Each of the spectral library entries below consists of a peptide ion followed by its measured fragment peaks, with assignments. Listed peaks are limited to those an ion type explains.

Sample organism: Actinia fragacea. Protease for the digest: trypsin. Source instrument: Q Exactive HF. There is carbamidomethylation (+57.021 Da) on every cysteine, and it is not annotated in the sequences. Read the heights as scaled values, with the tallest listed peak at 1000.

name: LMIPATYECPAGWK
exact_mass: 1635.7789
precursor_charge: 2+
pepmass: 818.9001
Mz: [133.043, 136.076, 141.102, 169.097, 211.144, 217.137, 245.131, 252.134, 270.144, 558.301, 631.283, 631.786, 640.289, 640.790, 718.332, 847.373, 1010.431, 1111.483, 1182.519, 1279.576]
int: [116, 222, 203, 351, 125, 686, 1000, 153, 252, 430, 184, 220, 434, 499, 287, 316, 351, 432, 406, 875]
assignment: ["immonium C(cam)", "immonium Y", "int. PA-CO", "int. PA", "int. IP", "a2+", "b2+", "int. PAT-H2O", "int. PAT", "y5+", "y11-H2O++", "y11-H2O++ isotope", "y11++", "y11++ isotope", "y6+", "y7+", "y8+", "y9+", "y10+", "y11+"]
P(correct): 99%